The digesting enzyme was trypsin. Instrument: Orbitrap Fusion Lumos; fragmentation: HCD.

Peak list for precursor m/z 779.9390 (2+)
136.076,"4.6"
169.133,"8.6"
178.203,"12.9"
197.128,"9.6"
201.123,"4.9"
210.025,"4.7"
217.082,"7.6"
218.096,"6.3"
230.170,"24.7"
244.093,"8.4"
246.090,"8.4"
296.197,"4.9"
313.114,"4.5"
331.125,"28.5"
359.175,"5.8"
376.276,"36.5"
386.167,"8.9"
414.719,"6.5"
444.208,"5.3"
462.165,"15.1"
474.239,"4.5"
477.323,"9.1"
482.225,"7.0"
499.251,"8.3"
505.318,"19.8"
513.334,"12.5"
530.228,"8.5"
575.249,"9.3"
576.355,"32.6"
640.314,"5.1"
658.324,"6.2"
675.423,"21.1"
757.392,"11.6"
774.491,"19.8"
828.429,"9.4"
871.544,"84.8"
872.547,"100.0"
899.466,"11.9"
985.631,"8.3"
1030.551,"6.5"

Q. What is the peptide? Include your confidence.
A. ISENMIPVVAEK(+229.16)
Estimated confidence: near certain, 99%

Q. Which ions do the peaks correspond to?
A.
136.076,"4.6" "n/a"
169.133,"8.6" "n/a"
178.203,"12.9" "n/a"
197.128,"9.6" "n/a"
201.123,"4.9" "b_2"
210.025,"4.7" "n/a"
217.082,"7.6" "n/a"
218.096,"6.3" "n/a"
230.170,"24.7" "whole tag"
244.093,"8.4" "n/a"
246.090,"8.4" "n/a"
296.197,"4.9" "int(PVV)"
313.114,"4.5" "int(SEN-H2O)"
331.125,"28.5" "int(SEN)"
359.175,"5.8" "int(NMI)"
376.276,"36.5" "y_1"
386.167,"8.9" "n/a"
414.719,"6.5" "n/a"
444.208,"5.3" "b_4"
462.165,"15.1" "int(SENM)"
474.239,"4.5" "n/a"
477.323,"9.1" "n/a"
482.225,"7.0" "n/a"
499.251,"8.3" "n/a"
505.318,"19.8" "y_2"
513.334,"12.5" "n/a"
530.228,"8.5" "n/a"
575.249,"9.3" "b_5"
576.355,"32.6" "y_3"
640.314,"5.1" "n/a"
658.324,"6.2" "n/a"
675.423,"21.1" "y_4"
757.392,"11.6" "n/a"
774.491,"19.8" "y_5"
828.429,"9.4" "n/a"
871.544,"84.8" "y_6"
872.547,"100.0" "n/a"
899.466,"11.9" "n/a"
985.631,"8.3" "n/a"
1030.551,"6.5" "n/a"

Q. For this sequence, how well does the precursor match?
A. The theoretical m/z is 779.9392, which gives an error of -0.3 ppm.

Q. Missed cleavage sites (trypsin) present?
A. None.

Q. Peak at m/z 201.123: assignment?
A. At m/z 201.123: b_2, corresponding to the first 2 residues (IS), charge 1+.